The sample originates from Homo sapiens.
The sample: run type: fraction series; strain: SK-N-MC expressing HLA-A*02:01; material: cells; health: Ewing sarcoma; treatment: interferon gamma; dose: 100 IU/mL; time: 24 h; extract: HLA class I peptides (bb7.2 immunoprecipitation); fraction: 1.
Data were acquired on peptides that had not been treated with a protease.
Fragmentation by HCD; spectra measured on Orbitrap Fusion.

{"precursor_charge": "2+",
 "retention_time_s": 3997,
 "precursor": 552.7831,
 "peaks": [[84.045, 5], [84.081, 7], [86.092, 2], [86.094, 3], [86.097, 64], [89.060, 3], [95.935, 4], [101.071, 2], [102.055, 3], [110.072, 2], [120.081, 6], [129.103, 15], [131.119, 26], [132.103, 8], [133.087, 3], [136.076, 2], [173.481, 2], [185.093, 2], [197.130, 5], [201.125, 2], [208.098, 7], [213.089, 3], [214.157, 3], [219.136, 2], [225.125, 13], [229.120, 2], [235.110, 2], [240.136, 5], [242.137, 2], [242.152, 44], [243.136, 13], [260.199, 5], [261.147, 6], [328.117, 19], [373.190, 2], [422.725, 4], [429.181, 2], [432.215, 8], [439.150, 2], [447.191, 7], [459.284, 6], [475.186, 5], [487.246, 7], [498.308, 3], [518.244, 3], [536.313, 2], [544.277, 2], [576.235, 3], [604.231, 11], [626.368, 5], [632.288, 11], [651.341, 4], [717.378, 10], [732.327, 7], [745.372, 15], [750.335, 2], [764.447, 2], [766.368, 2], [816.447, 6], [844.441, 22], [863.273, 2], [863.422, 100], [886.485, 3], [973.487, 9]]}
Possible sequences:
1) LQPDDFEKL: 99%
Chemical formula: C50H77N11O17
Calculated mass: 1103.5499 Da
Backbone bonds with an ion: 6 of 8
Taxon: Homo sapiens
Stretches of unproven order: L1-Q2, F6-E7
What each peak is:
84.045	immonium E-H2O
84.081	immonium K-NH3
86.097	immonium L/I
101.071	immonium Q
102.055	immonium E
120.081	immonium F
132.103	y1
185.093	int(PD-CO)
213.089	int(PD)
214.157	a2
225.125	b2-NH3
242.152	b2
260.199	y2
328.117	int(PDD)
432.215	y7^2+
475.186	int(PDDF)
536.313	y4
544.277	p-NH3^2+
604.231	int(PDDFE)
651.341	y5
732.327	int(PDDFEK)
766.368	y6
863.422	y7
Likely also present: RTMENLVEL (2+, m/z 552.79): y2 261.147, b4 518.244, b5 632.288, b6 745.372, b7 844.441, b8 973.487